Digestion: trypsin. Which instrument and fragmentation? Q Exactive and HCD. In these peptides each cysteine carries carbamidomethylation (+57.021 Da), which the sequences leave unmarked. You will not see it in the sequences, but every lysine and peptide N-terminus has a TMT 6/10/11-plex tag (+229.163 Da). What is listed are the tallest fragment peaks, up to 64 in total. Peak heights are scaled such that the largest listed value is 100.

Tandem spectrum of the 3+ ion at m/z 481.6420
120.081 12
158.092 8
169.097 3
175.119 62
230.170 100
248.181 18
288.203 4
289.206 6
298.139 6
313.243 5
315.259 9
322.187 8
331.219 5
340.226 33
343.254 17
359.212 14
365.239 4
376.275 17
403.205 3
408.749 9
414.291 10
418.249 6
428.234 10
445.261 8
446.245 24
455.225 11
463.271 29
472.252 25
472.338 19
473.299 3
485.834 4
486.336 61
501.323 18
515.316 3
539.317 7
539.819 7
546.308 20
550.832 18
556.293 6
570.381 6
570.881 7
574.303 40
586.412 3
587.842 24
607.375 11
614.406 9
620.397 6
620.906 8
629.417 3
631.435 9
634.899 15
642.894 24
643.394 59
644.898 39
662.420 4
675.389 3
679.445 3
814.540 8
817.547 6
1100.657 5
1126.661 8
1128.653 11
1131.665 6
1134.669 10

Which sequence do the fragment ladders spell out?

The precursor at m/z 481.6420, charge 3+, has a neutral mass of 1441.904 Da.

y series read C-terminus first; origin at water plus a proton (19.018):
y1 175.119: +156.101 = R
y ion 472.252: +297.133 = residues left unassigned
y ion 1100.657: +628.405 = residues left unassigned
From the end of the y ladder to the whole peptide (MH+): 342.25 = L/I with the terminal +229.16

From the N-terminus, the b series, with one proton (1.007) as its origin:
b1 343.254: +342.247 = L/I with the terminal +229.16
b2 414.291: +71.037 = A
b3 501.323: +87.032 = S
b4 614.406: +113.083 = L/I

b 614.406 plus y 472.252 differs from the neutral mass plus two protons by 357.26 = K(+229.16)

These steps get as far as LASLK[297.133 Da]R, leaving the gaps open. L is written for L/I.

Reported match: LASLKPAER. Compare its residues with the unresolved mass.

297.133: PAE, 297.132 by calculation
Whole peptide: calculated 1441.902 Da, measured 1441.904.

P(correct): 0.99
Ion assignments: {"whole tag": 230.170, "y1": 175.119, "b5^2": 486.336, "y4": 472.252, "y8^2": 550.832, "b3": 501.323, "b1": 343.254, "b8^2": 634.899, "y4-NH3": 455.225, "b2": 414.291, "b4": 614.406, "a1": 315.259, "y1-NH3": 158.092, "b7^2 M+1": 570.881, "b7^2": 570.381, "PAE internal": 298.139, "y8": 1100.657, "a4": 586.412, "y7^2": 515.316, "ASLK internal": 629.417}